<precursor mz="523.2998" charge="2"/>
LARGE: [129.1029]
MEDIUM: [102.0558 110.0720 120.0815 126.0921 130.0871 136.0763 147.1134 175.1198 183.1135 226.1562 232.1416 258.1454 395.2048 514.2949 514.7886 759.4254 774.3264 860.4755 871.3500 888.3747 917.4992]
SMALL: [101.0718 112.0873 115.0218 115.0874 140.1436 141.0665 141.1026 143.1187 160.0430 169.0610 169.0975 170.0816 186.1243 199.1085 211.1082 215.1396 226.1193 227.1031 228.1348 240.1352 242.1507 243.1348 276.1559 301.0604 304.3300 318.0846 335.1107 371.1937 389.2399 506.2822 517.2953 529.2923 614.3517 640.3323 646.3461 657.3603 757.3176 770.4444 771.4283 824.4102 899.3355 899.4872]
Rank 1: KGTLEQLEK
Assignment confidence: 0.99
Modifications: none; Chemical formula: C45H80N12O16; Calculated mass: 1044.5815 Da; Precursor error: +3.4 ppm; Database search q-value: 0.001; From protein: ATP synthase subunit b, chloroplastic (atpF, P48186); Position in protein: 72-80; Taxon: Zea mays; Stretches of unproven order: none
Peak assignments:
ion	m/z
Imm-Q	101.0718
Imm-E	102.0558
y1-H2O	129.1029
y1-NH3	130.0871
y1	147.1134
b2-NH3	169.0975
b2	186.1243
y2-H2O	258.1454
y2	276.1559
int LEQ	371.1937
y3	389.2399
parent-H2O++	514.2949
parent-NH3++	514.7886
y4	517.2953
b5	529.2923
b6-NH3	640.3323
y5	646.3461
b6	657.3603
y6	759.4254
b7	770.4444
y7	860.4755
b8	899.4872
y8	917.4992

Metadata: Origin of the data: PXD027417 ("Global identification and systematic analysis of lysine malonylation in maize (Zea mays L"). Material from Zea mays was analysed. Qualitative survey of lysine malonylation in maize young leaves. Leaf protein pooled from three plants was digested, fractionated and enriched with an anti-malonyllysine antibody, then analysed by LC-MS/MS to map malonylation sites; there is no comparison between conditions. Experimental condition: strain: Qingnong-11; material: young leaves; time: four-leaf stage; setting: greenhouse, 25 °C; extract: anti-malonyllysine antibody enrichment of tryptic peptides. Proteolysis was carried out with trypsin. Acquired on Q Exactive Plus with HCD.